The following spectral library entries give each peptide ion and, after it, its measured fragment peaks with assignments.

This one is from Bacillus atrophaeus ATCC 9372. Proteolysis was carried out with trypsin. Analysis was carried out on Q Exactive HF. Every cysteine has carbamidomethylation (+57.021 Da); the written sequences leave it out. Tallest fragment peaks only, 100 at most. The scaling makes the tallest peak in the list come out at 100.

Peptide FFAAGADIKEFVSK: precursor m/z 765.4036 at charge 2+
110.071	3	?
120.081	93	imm. F
126.559	2	?
129.102	17	y1-H2O
130.086	6	y1-NH3
147.113	12	y1
155.081	3	?
164.051	2	?
191.117	3	int(FA-CO)
200.102	4	int(AAG)
201.124	2	?
216.134	7	y2-H2O
219.112	6	int(FA)
234.144	35	y2
243.144	3	?
244.091	3	int(GAD)
245.128	3	?
267.148	100	a2
277.117	2	int(EF)
290.149	8	int(FAA)
295.143	86	b2
300.128	3	?
315.128	4	int(AGAD)
321.159	5	?
329.181	2	?
333.212	7	y3
366.180	56	b3
376.183	3	int(EFV)
386.165	4	?
390.207	4	?
392.196	3	?
400.218	3	?
409.224	4	a4
418.204	2	?
429.214	2	?
437.216	5	b4
437.846	2	?
463.212	2	?
466.244	4	a5
471.256	3	?
480.280	12	y4
483.268	2	y8(2+)
494.237	4	b5
504.279	9	int(KEFV)
518.786	2	y9(2+)
520.248	3	?
547.298	14	y10(2+)
565.278	3	b6
582.817	24	y11(2+)
591.311	3	y5-H2O
600.812	4	?
609.327	15	y5
614.309	5	?
618.333	41	y12(2+)
667.346	3	?
680.296	6	b7
685.354	4	?
691.869	14	y13(2+)
692.370	14	y13(2+) M+1
704.383	2	?
732.396	3	?
737.416	17	y6
738.402	7	?
756.384	8	?
761.378	4	?
803.424	3	?
804.473	3	?
832.435	4	?
850.498	19	y7
860.451	11	?
903.471	10	b9-H2O
903.636	3	?
931.477	8	?
947.480	4	?
965.526	20	y8
1002.518	8	?
1018.517	4	?
1036.561	16	y9
1051.521	3	?
1075.561	3	y10-H2O
1093.340	3	?
1093.588	49	y10
1095.576	6	?
1119.564	9	?
1164.349	3	?
1164.627	37	y11
1197.582	5	b11
1232.658	5	?
1235.659	49	y12
1296.656	7	b12
1297.695	3	?
How sure: 99%

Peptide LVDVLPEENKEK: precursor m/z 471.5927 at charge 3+
101.071	5	?
120.081	4	?
129.102	19	y1-H2O
130.086	6	y1-NH3
136.076	3	?
143.118	28	?
145.097	13	?
147.113	11	y1
166.002	2	?
169.097	3	?
169.133	32	?
169.149	2	?
171.112	5	?
173.092	5	?
175.118	3	?
179.168	2	?
183.150	3	?
185.165	80	a2
187.107	38	int(VD-CO)
197.127	14	?
199.653	2	?
213.158	17	b2
215.102	57	int(VD)
227.102	6	int(PE)
240.132	3	?
242.182	2	?
254.149	3	?
258.144	5	y2-H2O
276.154	5	y2
283.165	3	?
286.179	2	?
291.630	3	?
298.176	2	?
314.171	16	int(VDV)
327.624	6	?
328.186	11	b3
341.638	5	?
367.233	3	?
385.723	58	?
404.208	4	?
428.216	5	y7-H2O(2+)
437.219	58	y7(2+)
483.226	3	?
493.760	18	y8(2+)
507.703	3	?
518.294	7	y4
548.232	3	?
571.754	6	?
574.318	44	?
598.284	7	int(PEENK)
600.807	7	y10(2+)
612.279	4	?
621.285	8	?
647.337	11	y5
656.806	4	?
673.388	17	?
709.314	6	?
710.303	3	?
727.323	7	int(PEENKE)
745.333	4	?
769.445	3	?
770.442	23	?
776.374	11	y6
855.417	5	y7-H2O
856.404	6	y7-NH3
873.429	100	y7
986.511	12	y8
How sure: 99%

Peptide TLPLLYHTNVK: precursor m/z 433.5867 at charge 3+
98.984	54	?
101.071	14	?
102.055	4	?
106.086	26	?
110.071	6	imm. H
120.080	15	?
129.102	22	y1-H2O
130.086	9	y1-NH3
136.076	7	imm. Y
138.091	3	?
142.122	5	?
143.118	8	?
147.113	15	y1
155.081	4	?
169.133	12	?
175.118	4	?
181.060	6	?
183.149	34	?
185.164	7	?
187.144	100	a2
197.128	9	b2-H2O
199.070	4	?
199.181	8	?
203.117	7	?
208.952	16	?
210.949	23	?
211.143	26	?
215.138	14	b2
224.756	3	?
227.064	4	?
227.175	4	?
232.138	5	?
235.107	9	?
244.164	6	?
249.159	3	?
251.120	4	?
320.918	7	?
324.227	9	int(LPL)
351.892	5	?
356.202	5	?
356.911	3	?
362.209	4	y9(3+)
381.196	3	y6(2+)
388.253	3	?
414.206	4	?
455.761	3	?
461.274	6	y4
478.809	3	?
487.318	3	?
494.282	8	y8(2+)
503.288	4	?
542.809	8	y9(2+)
590.264	12	?
598.328	11	y5
602.315	5	?
631.375	5	?
721.302	5	?
728.361	4	?
744.458	4	?
761.391	12	y6
857.539	6	?
874.475	16	y7
987.555	6	y8
How sure: 99%

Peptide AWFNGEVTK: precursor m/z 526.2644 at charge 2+
74.061	4	imm. T
84.045	6	imm. E-H2O
84.081	16	imm. K-NH3
86.097	42	?
99.055	51	?
101.071	4	?
102.054	3	imm. E
104.053	4	?
110.071	8	?
120.081	30	imm. F
129.102	19	y1-H2O
130.065	11	?
130.086	5	y1-NH3
132.081	37	?
132.550	2	?
136.075	17	?
140.294	2	?
143.117	4	?
147.113	10	y1
159.092	12	imm. W
169.133	6	?
170.059	7	?
171.113	2	?
172.071	2	int(NG)
173.127	3	int(VT-CO)
175.119	11	?
185.108	3	?
187.086	86	?
187.143	3	?
201.123	3	int(VT)
213.101	8	?
217.136	4	?
230.128	73	a2
230.149	3	y2-H2O
234.125	4	int(FN-CO)
235.142	3	?
248.160	22	y2
258.123	72	b2
262.118	6	int(FN)
286.141	3	int(GEV)
289.132	2	?
301.112	10	int(NGE)
306.158	6	?
319.139	4	int(FNG)
320.160	3	?
347.229	15	y3
383.154	3	?
387.189	3	int(GEVT)
400.183	6	int(NGEV)
403.161	4	?
430.168	3	?
431.155	6	?
448.181	9	int(FNGE)
462.716	3	?
472.217	3	?
473.720	2	?
476.276	3	y4
482.235	11	y8-NH3(2+)
490.222	3	?
501.237	3	?
519.249	5	?
530.220	3	?
533.294	25	y5
594.854	3	?
613.265	3	?
630.299	6	?
631.290	3	?
632.370	8	?
647.333	40	y6
651.362	3	?
659.834	3	?
720.874	3	?
731.442	3	?
776.387	4	y7-H2O
777.376	6	y7-NH3
794.403	100	y7
805.403	4	?
How sure: 99%

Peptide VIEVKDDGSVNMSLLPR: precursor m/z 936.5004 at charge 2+
129.102	33	?
175.119	13	y1
183.113	11	?
185.165	41	a2
213.159	53	b2
228.170	13	int(VK)
229.117	11	int(EV)
243.133	10	int(IE)
272.170	27	y2
299.507	7	?
300.054	7	?
342.202	82	b3
359.159	10	?
385.254	11	y3
401.165	19	?
458.655	8	?
472.241	9	b9(2+)
477.232	10	?
512.206	10	?
522.948	9	?
585.368	11	y5
606.277	10	?
629.277	15	?
643.286	11	?
653.237	11	?
666.352	9	?
684.385	13	b6
716.367	50	y13(2+)
742.355	13	?
765.895	35	y14(2+)
799.410	10	b7
821.413	19	y15-H2O(2+)
830.446	43	y7
830.919	16	?
886.951	9	y16(2+)
904.434	64	?
929.518	24	y8
1000.459	10	?
1016.555	16	y9
1017.505	36	?
1049.544	34	?
1073.577	46	y10
1074.567	28	?
1130.582	15	?
1188.606	40	y11
1259.640	13	?
1303.625	100	y12
1431.730	67	y13
1432.713	28	?
1530.774	21	y14
1659.841	21	y15
How sure: 99%